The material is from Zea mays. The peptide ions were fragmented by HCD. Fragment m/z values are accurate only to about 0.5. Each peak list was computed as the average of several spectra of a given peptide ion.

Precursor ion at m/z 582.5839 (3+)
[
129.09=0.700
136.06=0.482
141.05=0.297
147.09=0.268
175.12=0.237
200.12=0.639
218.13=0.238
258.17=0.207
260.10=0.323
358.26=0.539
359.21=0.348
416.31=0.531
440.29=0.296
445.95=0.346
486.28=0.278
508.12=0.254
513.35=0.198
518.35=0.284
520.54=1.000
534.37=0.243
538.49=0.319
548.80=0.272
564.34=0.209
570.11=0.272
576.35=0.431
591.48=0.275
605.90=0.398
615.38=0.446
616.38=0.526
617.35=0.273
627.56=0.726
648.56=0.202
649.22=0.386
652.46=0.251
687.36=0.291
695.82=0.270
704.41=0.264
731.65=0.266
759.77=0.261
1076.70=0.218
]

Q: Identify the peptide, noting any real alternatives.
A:
1) NIHHDM[Oxidation]DYQC[Carbamidomethyl]PTAK - confident, 99%

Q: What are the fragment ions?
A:
| m/z | ion |
|---|---|
| 147.09 | y1+ +K |
| 218.13 | y2+ +A |
| 416.31 | y4+ +PT |
| 576.35 | y5+ +C[Carbamidomethyl] |
| 704.41 | y6+ +Q |
| 759.77 | y12++ |
| 440.29 | b7++ |
| 129.09 | y1-H2O+ |
| 687.36 | y6-NH3+ |
| 200.12 | a2+ or y2-H2O+ |
| 136.06 | immonium Y |